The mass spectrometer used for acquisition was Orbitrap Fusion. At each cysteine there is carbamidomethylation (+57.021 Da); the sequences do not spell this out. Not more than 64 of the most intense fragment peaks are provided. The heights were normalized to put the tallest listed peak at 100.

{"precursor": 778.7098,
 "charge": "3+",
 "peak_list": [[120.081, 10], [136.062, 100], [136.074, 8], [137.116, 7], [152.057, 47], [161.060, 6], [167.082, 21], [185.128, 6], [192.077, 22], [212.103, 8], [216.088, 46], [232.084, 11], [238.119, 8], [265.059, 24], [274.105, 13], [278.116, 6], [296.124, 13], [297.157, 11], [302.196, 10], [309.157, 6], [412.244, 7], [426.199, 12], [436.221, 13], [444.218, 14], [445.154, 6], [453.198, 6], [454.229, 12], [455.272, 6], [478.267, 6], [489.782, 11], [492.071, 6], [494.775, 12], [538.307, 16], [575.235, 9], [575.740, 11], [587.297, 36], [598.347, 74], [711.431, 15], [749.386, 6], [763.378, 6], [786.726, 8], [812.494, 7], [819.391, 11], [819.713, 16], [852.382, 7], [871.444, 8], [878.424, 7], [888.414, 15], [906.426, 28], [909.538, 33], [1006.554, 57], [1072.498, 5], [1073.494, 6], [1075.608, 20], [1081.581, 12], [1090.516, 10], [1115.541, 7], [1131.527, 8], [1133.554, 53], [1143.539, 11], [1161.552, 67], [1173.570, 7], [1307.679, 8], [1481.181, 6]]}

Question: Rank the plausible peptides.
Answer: EASR(+10)PPEEPSAPS(ph)PTLPAQFK(+8) (prob. 99%)

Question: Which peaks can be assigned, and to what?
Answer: imm F = 120.081, y1-H2O = 137.116, int PAQ = 297.157, y2 = 302.196, y3-H2O = 412.244, b4-H2O = 436.221, int PPEE = 453.198, b4 = 454.229, y8 2+ = 455.272, y9-H3PO4 2+ = 489.782, y10-H3PO4 2+ = 538.307, y10 2+ = 587.297, y5 = 598.347, y6 = 711.431, b15-H3PO4 2+ = 763.378, y7 = 812.494, a8 = 878.424, b8-H2O = 888.414, b8 = 906.426, y8 = 909.538, b10-H2O = 1072.498, b10-NH3 = 1073.494, y10-H3PO4 = 1075.608, b10 = 1090.516, a11 = 1133.554, b11-H2O = 1143.539, b11 = 1161.552, y10 = 1173.570